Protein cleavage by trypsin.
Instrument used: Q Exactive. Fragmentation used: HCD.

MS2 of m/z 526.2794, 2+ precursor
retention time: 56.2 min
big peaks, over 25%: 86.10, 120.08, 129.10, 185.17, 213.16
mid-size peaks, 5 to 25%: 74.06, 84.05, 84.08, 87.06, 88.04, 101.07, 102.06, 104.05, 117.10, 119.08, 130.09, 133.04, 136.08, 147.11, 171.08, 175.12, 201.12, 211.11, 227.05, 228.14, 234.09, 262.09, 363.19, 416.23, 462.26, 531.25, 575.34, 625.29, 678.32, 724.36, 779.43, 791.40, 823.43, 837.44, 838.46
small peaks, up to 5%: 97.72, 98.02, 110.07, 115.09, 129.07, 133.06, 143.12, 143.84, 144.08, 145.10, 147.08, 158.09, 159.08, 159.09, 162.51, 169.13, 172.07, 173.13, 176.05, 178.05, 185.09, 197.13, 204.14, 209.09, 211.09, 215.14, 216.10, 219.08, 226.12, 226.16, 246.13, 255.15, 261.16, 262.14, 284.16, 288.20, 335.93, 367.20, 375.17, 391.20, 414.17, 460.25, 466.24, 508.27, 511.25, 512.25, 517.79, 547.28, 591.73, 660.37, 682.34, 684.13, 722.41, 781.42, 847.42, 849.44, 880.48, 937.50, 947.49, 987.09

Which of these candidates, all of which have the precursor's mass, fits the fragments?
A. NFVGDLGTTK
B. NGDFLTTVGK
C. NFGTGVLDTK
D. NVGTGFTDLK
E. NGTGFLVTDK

Option E, NGTGFLVTDK.

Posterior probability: 99%
Assigned peaks:
74.06 imm T
84.08 imm K-17
86.10 imm L/I
87.06 a1
88.04 imm D
120.08 imm F
129.10 y1-18
130.09 y1-17
144.08 a2
147.11 y1
172.07 b2
216.10 int. GTG
262.14 y2
363.19 y3
460.25 y9-18(2+)
462.26 y4
575.34 y5
722.41 y6
779.43 y7
880.48 y8
937.50 y9